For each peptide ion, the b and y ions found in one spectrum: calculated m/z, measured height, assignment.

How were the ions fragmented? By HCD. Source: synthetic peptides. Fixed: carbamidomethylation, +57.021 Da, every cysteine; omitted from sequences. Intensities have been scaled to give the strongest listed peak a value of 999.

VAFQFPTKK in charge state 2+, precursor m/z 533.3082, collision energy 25
147.113 59 y1+
171.113 294 b2+
318.181 59 b3+
446.240 59 b4+
448.255 999 y7++
473.308 235 y4+
483.774 529 y8++
620.377 294 y5+
748.435 235 y6+
895.504 411 y7+
966.541 118 y8+

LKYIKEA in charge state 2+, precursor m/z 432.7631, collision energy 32
219.098 40 y2+
242.186 400 b2+
347.193 999 y3+
376.221 270 y6++
388.239 60 b6++
405.250 380 b3+
460.277 200 y4+
518.334 40 b4+
623.340 500 y5+
751.435 190 y6+

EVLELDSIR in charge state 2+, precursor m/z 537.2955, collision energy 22
175.119 80 y1+
229.118 470 b2+
288.203 40 y2+
342.202 110 b3+
366.698 50 y6++
375.235 170 y3+
423.240 549 y7++
471.245 110 b4+
472.774 40 y8++
490.262 629 y4+
584.329 30 b5+
603.346 999 y5+
699.356 10 b6+
732.389 719 y6+
845.473 749 y7+
944.541 10 y8+

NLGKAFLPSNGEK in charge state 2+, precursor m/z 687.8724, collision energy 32
147.113 137 y1+
228.134 337 b2+
285.156 100 b3+
333.177 75 y3+
413.251 100 b4+
447.220 112 y4+
484.288 125 b5+
534.252 37 y5+
545.798 37 y10++
574.309 175 y11++
630.851 50 y12++
631.305 999 y6+
744.389 275 y7+
891.457 362 y8+
962.494 587 y9+
1090.589 50 y10+
1147.611 300 y11+

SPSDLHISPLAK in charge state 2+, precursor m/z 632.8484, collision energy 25
147.113 539 y1+
185.092 280 b2+
218.150 470 y2+
272.124 70 b3+
331.234 40 y3+
383.235 140 y7++
387.151 470 b4+
428.287 549 y4+
439.777 240 y8++
467.735 100 b9++
497.290 160 y9++
500.235 470 b5+
515.319 919 y5+
524.277 140 b10++
540.806 939 y10++
559.796 150 b11++
589.332 799 y11++
628.403 769 y6+
637.294 609 b6+
750.378 649 b7+
765.462 999 y7+
837.410 390 b8+
878.546 270 y8+
934.463 50 b9+
993.573 160 y9+
1047.547 280 b10+
1080.605 300 y10+
1118.584 410 b11+